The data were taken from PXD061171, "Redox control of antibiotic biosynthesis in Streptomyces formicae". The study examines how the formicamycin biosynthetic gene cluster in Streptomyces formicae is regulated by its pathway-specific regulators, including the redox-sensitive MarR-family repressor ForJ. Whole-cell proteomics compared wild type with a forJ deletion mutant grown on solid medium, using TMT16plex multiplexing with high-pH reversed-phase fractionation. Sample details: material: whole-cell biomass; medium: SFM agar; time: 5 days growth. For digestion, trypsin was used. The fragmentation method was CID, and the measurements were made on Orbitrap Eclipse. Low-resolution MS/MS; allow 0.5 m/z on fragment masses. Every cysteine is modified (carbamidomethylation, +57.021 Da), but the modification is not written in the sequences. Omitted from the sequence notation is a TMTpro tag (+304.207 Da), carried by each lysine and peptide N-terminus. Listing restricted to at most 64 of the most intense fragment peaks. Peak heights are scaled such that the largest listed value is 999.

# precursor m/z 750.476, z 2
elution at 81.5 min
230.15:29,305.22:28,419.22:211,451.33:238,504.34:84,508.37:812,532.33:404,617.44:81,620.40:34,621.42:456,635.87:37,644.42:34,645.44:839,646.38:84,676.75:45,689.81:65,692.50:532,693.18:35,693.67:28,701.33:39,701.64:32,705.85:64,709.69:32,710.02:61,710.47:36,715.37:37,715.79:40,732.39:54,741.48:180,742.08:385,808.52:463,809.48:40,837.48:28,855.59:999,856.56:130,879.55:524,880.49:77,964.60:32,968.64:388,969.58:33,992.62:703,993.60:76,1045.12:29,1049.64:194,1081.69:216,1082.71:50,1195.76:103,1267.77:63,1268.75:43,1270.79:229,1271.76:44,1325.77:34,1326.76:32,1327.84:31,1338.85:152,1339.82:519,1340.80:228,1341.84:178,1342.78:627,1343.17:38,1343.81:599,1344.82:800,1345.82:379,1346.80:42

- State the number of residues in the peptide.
  The peptide is 8 residues long.

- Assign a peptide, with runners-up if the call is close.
  NLIYALGK - 0.99

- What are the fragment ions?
  855.59 (y5), 645.44 (b3), 508.37 (y2), 992.62 (b6), 692.50 (y4), 879.55 (b5), 808.52 (b4), 621.42 (y3), 532.33 (b2), 968.64 (y6), 451.33 (y1), 1081.69 (y7), 419.22 (b1), 1049.64 (b7), 741.48 (parent-H2O 2+), 856.56 (y5 13C), 504.34 (a2), 646.38 (b3 13C), 617.44 (a3), 880.49 (b5 13C), 993.60 (b6 13C), 1082.71 (y7 13C), 809.48 (b4 13C), 969.58 (y6 13C), 964.60 (a6), 837.48 (y5-H2O)

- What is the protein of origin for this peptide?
  Glutamate synthase [NADPH] large chain (KY5_2001c, A0A291Q5M9), residues 717 to 724 (other genes whose proteins hold it: 1).